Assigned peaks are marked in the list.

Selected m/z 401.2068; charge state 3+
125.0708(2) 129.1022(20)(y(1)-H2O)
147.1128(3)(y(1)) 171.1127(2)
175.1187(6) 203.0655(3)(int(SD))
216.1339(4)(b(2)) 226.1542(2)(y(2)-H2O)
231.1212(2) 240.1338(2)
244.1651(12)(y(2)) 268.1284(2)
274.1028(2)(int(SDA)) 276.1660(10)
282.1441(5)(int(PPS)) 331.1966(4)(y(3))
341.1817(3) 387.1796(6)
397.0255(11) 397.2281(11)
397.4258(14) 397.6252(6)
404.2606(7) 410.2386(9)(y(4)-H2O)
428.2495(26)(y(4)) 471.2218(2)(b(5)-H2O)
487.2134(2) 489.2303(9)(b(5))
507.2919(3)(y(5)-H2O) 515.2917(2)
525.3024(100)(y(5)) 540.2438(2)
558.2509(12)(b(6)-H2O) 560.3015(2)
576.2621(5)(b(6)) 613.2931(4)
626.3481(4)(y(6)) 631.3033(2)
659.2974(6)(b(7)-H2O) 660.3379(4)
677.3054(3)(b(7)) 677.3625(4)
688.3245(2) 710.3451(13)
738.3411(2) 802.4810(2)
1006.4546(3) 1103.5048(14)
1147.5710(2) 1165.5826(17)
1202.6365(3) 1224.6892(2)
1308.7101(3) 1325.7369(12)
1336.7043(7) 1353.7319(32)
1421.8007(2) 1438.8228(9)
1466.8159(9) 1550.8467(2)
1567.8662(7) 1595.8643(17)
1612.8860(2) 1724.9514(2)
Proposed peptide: SKSDASTPPSPK (prob. 99%)
Calculated monoisotopic mass: 1200.5986 Da; Explained intensity: 47%; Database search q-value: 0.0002; Observed mass: 1200.599 Da

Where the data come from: The sample under study is from Mus musculus. Short-term expanded CD4+ T cells were lysed in n-dodecyl-β-maltoside buffer. Affinity purification was on Strep-Tactin beads with D-biotin elution, then tryptic digestion. Analysis was on an Orbitrap Fusion Lumos using DDA HCD for the spectral library and SWATH-MS for quantification. The sample: material: CD4+ effector T cells; extract: Strep-Tactin affinity purification of PD-1 complexes. The proteins had been digested by trypsin. These spectra were measured on Orbitrap Fusion Lumos. Multiply charged fragments may be listed at their singly charged m/z, since the data were charge-deconvoluted.